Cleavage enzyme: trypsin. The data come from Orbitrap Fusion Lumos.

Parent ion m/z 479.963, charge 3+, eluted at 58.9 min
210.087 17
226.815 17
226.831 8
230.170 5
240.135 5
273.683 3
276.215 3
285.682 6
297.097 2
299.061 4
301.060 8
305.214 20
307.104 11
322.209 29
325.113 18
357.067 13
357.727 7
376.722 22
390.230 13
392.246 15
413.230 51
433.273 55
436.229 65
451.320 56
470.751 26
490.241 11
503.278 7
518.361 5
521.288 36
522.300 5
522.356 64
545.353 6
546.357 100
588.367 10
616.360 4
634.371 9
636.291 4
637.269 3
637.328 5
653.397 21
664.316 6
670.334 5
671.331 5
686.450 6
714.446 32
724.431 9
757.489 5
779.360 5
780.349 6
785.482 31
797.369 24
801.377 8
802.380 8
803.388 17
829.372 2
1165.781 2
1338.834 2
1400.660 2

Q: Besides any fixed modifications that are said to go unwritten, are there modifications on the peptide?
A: Yes. Modification list: a TMTpro tag on the N-terminus and a TMTpro tag on K8.

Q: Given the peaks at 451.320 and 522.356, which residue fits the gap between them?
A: The residue matching the gap of 71.036 is alanine (A), residue mass 71.037.

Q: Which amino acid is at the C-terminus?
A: K, that is, lysine.

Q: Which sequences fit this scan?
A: (+304.21)-QLPAAMAK(+304.21) (confidence 99%)

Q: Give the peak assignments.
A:
451.32 → y1
522.36 → y2
653.40 → y3
724.43 → y4
433.27 → b1
546.36 → b2
714.45 → b4
785.48 → b5
518.36 → a2
686.45 → a4
757.49 → a5
240.14 → internal PAA
305.21 → cleaved tag